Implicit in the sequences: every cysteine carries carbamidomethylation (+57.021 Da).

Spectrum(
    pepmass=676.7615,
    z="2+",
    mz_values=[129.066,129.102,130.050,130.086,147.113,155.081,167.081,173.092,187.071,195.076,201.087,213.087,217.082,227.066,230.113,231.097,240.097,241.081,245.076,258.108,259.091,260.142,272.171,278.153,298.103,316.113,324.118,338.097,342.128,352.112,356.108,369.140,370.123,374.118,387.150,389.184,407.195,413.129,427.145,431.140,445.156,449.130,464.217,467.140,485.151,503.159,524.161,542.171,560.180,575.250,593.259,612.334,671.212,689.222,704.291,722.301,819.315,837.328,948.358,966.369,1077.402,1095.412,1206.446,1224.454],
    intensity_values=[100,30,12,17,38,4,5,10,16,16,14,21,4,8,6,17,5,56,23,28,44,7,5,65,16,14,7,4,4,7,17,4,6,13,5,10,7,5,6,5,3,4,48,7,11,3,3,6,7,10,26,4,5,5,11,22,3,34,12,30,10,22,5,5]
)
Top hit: GAEEEDEEGEMK
Assignment confidence: 99%
Modified residues: none; Formula: C52H81N13O27S; Monoisotopic mass: 1351.5086 Da; Mass error: -0.1 ppm; Matched intensity: 84%; Cleavages seen: 10 of 11; Neutral mass: 1351.508 Da
Marked peaks: b2 129.066 | y2 278.153 | internal EE-H2O 241.081 | y4 464.217 | internal EE 259.091 | y1 147.113 | y7 837.328 | y1-H2O 129.102 | y8 966.369 | b3 258.108 | y5 593.259 | internal ED 245.076 | y6 722.301 | y9 1095.412 | y1-NH3 130.086 | internal EE-CO 231.097 | internal EED-H2O 356.108 | internal EEG-H2O 298.103 | internal EG 187.071 | internal EEG 316.113 | internal AE 201.087 | internal EED 374.118 | y8-H2O 948.358 | y6-H2O 704.291 | y3-H2O 389.184 | internal AE-CO 173.092 | y9-H2O 1077.402 | y5-H2O 575.250 | internal ED-H2O 227.066 | y2-H2O 260.142 | y3 407.195 | a3 230.113 | y10 1224.454 | y10-H2O 1206.446 | b4 387.150 | b3-H2O 240.097 | internal DEEG 431.140 | b4-H2O 369.140 | internal ED-CO 217.082 | internal EEGE 445.156 | internal EEED 503.159 | y7-H2O 819.315

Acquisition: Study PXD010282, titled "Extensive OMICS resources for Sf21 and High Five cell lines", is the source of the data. Species in the dataset: Spodoptera frugiperda and Trichoplusia ni. Sample details: strain: Sf21; material: cells; extract: tryptic peptides, high pH reversed-phase prefractionated; method: MaxQuant Andromeda peak list, HCD FTMS. Proteins were subjected to digestion with trypsin. Peaks come from MaxQuant's processed lists, in which most multiply charged fragments are given as 1+.